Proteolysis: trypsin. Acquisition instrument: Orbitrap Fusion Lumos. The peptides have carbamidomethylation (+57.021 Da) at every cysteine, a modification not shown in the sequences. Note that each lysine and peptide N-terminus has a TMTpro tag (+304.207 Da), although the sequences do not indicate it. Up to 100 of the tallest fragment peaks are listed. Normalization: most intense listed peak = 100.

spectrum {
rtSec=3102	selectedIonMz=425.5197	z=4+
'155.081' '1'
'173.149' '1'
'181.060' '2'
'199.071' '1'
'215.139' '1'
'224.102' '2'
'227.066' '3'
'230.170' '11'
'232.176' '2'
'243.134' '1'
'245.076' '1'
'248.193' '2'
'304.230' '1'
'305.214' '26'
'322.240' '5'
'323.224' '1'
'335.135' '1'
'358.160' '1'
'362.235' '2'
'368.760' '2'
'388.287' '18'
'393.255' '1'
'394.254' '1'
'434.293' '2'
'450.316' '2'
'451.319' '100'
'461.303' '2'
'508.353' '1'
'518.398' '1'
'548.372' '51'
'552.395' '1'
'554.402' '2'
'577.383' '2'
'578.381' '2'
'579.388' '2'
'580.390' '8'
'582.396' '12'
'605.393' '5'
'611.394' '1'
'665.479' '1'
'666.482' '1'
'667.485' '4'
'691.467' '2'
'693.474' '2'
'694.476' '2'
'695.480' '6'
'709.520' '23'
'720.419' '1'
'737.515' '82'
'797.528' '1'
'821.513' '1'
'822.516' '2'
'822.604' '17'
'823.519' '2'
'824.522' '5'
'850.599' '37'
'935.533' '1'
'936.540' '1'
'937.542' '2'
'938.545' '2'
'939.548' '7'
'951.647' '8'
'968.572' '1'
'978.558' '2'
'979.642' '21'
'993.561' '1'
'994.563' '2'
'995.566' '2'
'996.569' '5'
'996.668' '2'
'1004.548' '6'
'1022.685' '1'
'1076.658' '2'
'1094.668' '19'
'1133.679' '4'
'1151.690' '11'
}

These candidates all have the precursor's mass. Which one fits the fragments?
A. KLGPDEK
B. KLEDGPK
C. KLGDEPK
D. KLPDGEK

B, namely KLEDGPK. Ion matches (b and y): 3 for A, 9 for B, 5 for C and 3 for D.

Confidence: confident
Marked peaks: [(451.32, "y1+"), (548.37, "y2+"), (605.39, "y3+"), (720.42, "y4+"), (737.52, "b1+"), (850.60, "b2+"), (979.64, "b3+"), (1094.67, "b4+"), (1151.69, "b5+"), (434.29, "y1-NH3+"), (1076.66, "b4-H2O+"), (1133.68, "b5-H2O+"), (709.52, "a1+"), (822.60, "a2+"), (951.65, "a3+"), (155.08, "internal GP"), (215.14, "internal LE-CO"), (227.07, "internal ED-H2O"), (243.13, "internal LE"), (245.08, "internal ED"), (358.16, "internal LED"), (305.21, "tag ion")]